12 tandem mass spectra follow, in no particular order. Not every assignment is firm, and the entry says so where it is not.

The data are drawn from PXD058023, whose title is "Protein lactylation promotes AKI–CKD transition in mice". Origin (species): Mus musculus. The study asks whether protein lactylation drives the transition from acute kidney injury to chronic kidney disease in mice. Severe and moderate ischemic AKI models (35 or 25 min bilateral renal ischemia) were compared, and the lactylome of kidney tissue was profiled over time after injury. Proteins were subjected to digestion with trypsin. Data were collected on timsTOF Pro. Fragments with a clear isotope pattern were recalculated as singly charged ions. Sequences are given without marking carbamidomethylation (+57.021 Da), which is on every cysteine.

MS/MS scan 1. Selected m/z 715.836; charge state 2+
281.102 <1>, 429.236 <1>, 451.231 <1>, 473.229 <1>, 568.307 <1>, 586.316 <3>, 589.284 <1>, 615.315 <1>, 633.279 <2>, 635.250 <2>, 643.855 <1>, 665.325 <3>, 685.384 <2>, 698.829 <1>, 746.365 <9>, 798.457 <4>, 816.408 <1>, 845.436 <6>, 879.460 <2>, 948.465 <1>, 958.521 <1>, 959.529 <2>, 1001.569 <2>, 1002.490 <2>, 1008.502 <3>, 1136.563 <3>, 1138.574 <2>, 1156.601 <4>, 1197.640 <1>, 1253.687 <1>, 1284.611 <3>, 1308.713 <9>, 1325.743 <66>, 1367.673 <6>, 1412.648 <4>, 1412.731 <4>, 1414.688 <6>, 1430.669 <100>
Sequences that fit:
- FM[Oxidation]QEK[hydroxyisobutyryl]DVFER (confidence 40%)
Peak labels: {"1430.67": "parent", "1136.56": "y8", "1008.50": "y7", "665.33": "y5", "879.46": "y6", "451.23": "y3"}

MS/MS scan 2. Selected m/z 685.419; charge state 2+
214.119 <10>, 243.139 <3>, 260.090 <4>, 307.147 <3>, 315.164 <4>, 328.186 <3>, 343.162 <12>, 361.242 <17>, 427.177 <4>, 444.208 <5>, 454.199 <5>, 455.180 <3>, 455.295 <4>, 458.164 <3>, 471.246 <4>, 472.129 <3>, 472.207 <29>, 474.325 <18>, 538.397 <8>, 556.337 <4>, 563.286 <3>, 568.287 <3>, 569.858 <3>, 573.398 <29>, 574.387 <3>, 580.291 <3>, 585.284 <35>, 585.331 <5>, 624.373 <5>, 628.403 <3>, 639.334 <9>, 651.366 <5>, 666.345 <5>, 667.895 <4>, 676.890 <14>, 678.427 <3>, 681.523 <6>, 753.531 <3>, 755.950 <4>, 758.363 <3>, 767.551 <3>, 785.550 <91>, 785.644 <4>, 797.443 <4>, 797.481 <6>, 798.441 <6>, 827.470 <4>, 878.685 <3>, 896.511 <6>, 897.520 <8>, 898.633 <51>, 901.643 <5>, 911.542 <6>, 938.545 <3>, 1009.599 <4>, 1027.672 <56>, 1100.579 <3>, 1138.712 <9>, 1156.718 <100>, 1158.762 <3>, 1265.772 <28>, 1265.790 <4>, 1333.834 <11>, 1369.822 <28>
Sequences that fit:
- NVEELVIVLK[hydroxyisobutyryl]K (confidence 85%)
- NVEELVIVLKK[hydroxyisobutyryl] (confidence 5%)
Chemical formula: C63H112N14O19
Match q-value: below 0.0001
Protein match: Coatomer subunit beta (Copb1, Q9JIF7)
Peak labels (best match): {"1156.72": "y9", "785.55": "y6", "1027.67": "y8", "898.63": "y7", "585.28": "b5", "472.21": "b4", "573.40": "y4", "474.33": "y3", "361.24": "y2", "343.16": "b3", "214.12": "b2", "1138.71": "y9-H2O", "896.51": "b8", "454.20": "b4-H2O", "444.21": "a4", "666.35": "b6-H2O", "471.25": "internal VEEL", "315.16": "a3", "1009.60": "b9", "797.44": "b7", "455.18": "b4-NH3", "569.86": "y9-H2O²⁺", "628.40": "y10²⁺"}

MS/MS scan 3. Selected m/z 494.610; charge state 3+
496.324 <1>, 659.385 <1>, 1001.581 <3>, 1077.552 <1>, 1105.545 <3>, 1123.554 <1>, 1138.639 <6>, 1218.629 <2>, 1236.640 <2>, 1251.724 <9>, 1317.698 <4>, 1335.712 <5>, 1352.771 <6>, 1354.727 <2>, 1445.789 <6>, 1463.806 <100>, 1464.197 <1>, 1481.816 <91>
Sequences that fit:
- ETLHK[hydroxyisobutyryl]QYHLVK (confidence 85%)
Chemical formula: C68H108N18O19
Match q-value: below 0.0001
Protein match: Legumain (Lgmn, O89017)
Peak labels: {"1481.82": "parent", "1251.72": "y9", "1138.64": "y8", "1352.77": "y10", "1335.71": "b10", "1317.70": "b10-H2O", "1105.55": "b8-H2O", "1001.58": "y7", "1218.63": "b9-H2O", "1236.64": "b9", "496.32": "y4", "1123.55": "b8", "659.39": "y5"}

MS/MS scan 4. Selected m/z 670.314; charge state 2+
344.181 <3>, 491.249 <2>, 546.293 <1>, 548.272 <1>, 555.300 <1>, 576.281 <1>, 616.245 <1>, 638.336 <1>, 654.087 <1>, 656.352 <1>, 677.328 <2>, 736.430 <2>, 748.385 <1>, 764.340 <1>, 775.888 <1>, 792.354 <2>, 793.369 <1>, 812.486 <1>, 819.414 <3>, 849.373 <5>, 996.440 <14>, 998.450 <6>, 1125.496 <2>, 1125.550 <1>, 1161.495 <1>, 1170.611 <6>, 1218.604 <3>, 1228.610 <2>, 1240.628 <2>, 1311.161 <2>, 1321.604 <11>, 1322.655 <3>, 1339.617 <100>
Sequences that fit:
- K[hydroxyisobutyryl]EFGDTGEGWK (confidence 90%)
Chemical formula: C60H86N14O21
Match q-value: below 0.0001
Protein match: Nucleobindin-1 (Nucb1, Q02819)
Peak labels: {"1339.62": "parent", "996.44": "y9", "849.37": "y8", "344.18": "b2", "491.25": "b3", "677.33": "y6", "1125.50": "y10", "792.35": "y7", "548.27": "b4", "576.28": "y5", "764.34": "b6"}

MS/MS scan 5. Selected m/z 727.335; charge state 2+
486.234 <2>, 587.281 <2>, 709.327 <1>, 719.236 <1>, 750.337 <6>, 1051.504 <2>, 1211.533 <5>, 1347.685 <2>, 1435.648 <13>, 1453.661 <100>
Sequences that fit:
- ELCSK[hydroxyisobutyryl]YTSHDK (confidence 40%)
Peak labels: {"1453.66": "parent", "750.34": "y6", "1211.53": "y9", "587.28": "y5", "486.23": "y4", "1051.50": "y8"}

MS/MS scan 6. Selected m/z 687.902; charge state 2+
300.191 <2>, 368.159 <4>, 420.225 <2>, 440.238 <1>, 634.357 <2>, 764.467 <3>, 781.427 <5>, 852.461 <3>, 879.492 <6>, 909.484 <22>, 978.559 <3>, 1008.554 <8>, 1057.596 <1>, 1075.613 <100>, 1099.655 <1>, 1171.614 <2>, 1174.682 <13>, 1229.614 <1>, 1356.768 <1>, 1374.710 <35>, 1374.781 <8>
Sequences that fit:
- SLVPVDK[hydroxyisobutyryl]VIYR (confidence 90%)
Chemical formula: C64H107N15O18
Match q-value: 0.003
Peak labels: {"1075.61": "y8", "1174.68": "y9", "879.49": "y6", "978.56": "y7", "764.47": "y5", "300.19": "b3", "1057.60": "y8-H2O"}

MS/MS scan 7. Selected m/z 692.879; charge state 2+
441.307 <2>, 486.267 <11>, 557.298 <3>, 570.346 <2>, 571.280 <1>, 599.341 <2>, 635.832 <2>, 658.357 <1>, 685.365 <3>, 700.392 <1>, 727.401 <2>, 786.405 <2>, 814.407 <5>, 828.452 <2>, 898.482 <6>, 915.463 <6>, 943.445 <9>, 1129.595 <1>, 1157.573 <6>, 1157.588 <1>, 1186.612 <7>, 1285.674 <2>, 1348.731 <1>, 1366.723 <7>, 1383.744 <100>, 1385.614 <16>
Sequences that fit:
- VVGK[hydroxyisobutyryl]EQGQNLAR (confidence 40%)
Peak labels: {"1186.61": "y10", "915.46": "y8", "727.40": "b6", "1285.67": "y11", "599.34": "b5", "1129.60": "y9", "658.36": "y6"}

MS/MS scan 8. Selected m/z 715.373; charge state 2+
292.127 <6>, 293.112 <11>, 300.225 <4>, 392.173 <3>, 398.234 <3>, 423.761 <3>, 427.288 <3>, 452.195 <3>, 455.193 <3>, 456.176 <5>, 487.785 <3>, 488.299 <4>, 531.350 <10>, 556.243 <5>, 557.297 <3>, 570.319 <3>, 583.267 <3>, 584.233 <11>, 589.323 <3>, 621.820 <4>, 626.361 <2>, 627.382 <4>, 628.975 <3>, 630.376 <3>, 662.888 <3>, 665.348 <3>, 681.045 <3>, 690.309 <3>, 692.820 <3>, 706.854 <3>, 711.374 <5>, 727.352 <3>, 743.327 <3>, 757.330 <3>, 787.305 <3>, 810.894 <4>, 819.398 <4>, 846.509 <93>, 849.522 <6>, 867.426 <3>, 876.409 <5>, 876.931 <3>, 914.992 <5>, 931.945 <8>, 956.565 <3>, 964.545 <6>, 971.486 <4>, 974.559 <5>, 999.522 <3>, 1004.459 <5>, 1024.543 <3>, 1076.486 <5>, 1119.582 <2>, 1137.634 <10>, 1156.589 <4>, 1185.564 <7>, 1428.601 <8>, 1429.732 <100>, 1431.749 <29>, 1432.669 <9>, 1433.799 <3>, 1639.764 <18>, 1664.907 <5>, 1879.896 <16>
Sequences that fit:
- YEYQPFAGK[hydroxyisobutyryl]IK (confidence 30%)
- YEYQPFAGKIK[hydroxyisobutyryl] (confidence 10%)
Peak labels (best match): {"1429.73": "parent", "846.51": "y7", "584.23": "b4", "293.11": "b2", "531.35": "y4", "1137.63": "y9", "456.18": "b3", "974.56": "y8", "556.24": "a4", "487.79": "y8²⁺", "423.76": "y7²⁺", "706.85": "parent-NH3²⁺"}

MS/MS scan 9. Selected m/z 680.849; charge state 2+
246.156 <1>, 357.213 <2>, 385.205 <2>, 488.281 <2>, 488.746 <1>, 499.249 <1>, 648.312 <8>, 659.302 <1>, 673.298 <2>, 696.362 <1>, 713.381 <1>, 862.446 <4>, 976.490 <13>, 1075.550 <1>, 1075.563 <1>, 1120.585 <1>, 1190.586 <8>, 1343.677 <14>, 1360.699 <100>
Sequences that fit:
- GLDVNK[hydroxyisobutyryl]CEIAR (confidence 90%)
Chemical formula: C56H97N17O20S
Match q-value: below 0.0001
Protein match: Coronin-1C (Coro1c, Q9WUM4)
Peak labels: {"976.49": "y7", "1190.59": "y9", "648.31": "y5", "862.45": "y6", "488.28": "y4", "385.21": "b4", "357.21": "a4", "696.36": "b6-NH3", "713.38": "b6", "1075.55": "y8", "488.75": "y7²⁺", "499.25": "b5", "246.16": "y2"}

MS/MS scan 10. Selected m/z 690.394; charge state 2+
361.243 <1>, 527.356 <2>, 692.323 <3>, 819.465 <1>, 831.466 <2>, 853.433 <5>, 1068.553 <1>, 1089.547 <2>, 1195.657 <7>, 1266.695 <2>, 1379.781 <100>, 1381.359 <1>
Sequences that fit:
- LAKK[hydroxyisobutyryl]YEATLEK (confidence 25%)
- LAK[hydroxyisobutyryl]KYEATLEK (confidence 15%)
Peak labels (best match): {"1379.78": "parent", "1195.66": "y9", "853.43": "y7", "527.36": "b4", "1266.70": "y10", "819.47": "b6"}

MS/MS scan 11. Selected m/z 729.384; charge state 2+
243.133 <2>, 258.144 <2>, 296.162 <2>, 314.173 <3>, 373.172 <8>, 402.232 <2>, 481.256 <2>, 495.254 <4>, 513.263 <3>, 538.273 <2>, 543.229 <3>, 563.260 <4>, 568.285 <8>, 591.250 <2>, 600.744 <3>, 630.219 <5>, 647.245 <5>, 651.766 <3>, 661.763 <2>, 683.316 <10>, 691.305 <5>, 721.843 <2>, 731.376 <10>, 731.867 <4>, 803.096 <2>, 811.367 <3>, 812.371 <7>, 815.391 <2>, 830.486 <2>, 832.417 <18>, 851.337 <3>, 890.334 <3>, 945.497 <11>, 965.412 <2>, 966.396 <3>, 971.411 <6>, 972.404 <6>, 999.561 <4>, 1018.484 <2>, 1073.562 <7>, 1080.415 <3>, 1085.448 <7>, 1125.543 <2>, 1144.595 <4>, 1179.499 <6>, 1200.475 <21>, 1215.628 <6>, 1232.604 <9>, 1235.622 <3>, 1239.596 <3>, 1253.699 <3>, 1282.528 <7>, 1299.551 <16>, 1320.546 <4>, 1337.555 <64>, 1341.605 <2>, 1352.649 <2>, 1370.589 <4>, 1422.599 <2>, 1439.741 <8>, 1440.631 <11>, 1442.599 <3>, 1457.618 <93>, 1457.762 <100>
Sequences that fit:
- ELAAQLNEEAK[hydroxyisobutyryl]R (confidence 35%)
Peak labels: {"1457.76": "parent", "832.42": "y6", "945.50": "y7", "1073.56": "y8", "1215.63": "y10", "495.25": "b5-H2O", "1144.60": "y9", "513.26": "b5", "314.17": "b3", "296.16": "b3-H2O", "243.13": "b2", "815.39": "y6-NH3"}

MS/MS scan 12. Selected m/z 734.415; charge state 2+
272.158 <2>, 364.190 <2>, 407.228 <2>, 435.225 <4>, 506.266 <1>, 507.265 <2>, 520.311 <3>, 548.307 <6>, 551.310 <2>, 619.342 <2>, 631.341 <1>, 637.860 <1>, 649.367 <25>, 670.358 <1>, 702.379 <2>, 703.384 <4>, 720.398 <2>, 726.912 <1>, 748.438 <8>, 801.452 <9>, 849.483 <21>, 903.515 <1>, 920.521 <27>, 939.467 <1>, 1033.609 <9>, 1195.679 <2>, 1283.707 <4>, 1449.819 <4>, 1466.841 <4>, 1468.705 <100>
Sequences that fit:
- AISYLATVPK[hydroxyisobutyryl]YR (confidence 90%)
Chemical formula: C69H110N16O19
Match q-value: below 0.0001
Protein match: DnaJ homolog subfamily C member 25 (Dnajc25, A2ALW5)
Peak labels: {"920.52": "y7", "649.37": "y4", "849.48": "y6", "801.45": "b8-H2O", "1033.61": "y8", "748.44": "y5", "548.31": "b5", "1283.71": "y10", "435.23": "b4", "520.31": "a5", "702.38": "b7-H2O", "720.40": "b7", "619.34": "b6", "272.16": "b3", "364.19": "internal ISY", "407.23": "a4"}